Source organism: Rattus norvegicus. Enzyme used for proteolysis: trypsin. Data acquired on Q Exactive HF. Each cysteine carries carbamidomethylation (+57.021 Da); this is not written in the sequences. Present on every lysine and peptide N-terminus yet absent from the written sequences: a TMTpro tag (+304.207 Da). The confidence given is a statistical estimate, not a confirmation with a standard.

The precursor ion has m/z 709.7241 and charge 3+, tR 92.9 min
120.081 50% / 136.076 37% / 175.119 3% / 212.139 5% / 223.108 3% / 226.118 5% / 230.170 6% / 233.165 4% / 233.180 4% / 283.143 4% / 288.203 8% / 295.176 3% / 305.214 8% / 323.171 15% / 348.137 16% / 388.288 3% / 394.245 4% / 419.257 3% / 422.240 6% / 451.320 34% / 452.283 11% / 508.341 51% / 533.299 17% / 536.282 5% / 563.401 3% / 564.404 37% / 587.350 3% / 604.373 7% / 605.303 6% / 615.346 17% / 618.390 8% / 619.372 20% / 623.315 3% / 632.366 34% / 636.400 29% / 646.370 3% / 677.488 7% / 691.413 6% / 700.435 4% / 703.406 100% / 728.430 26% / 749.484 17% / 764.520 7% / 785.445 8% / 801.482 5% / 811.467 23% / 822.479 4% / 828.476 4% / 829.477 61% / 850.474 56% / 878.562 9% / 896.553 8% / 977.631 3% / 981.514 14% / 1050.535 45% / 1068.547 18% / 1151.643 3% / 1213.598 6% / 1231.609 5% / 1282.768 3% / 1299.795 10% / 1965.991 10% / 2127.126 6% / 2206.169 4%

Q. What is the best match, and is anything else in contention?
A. NNVAFMSYFLQGK, 99%

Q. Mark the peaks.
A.
Imm-F 120.081
Imm-Y 136.076
whole tag 305.214
b1 419.257
y1 451.320
y2 508.341
b2 533.299
a3 604.373
b3-NH3 615.346
y3-H2O 618.390
y3-NH3 619.372
b3 632.366
y3 636.400
b4 703.406
y4 749.484
a5 822.479
b5 850.474
y5 896.553
b6 981.514
b7-H2O 1050.535
b7 1068.547
b8-H2O 1213.598
b8 1231.609

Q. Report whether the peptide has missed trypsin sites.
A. No missed cleavages.

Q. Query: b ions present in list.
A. b1, b2, b3, b4, b5, b6, b7 and b8.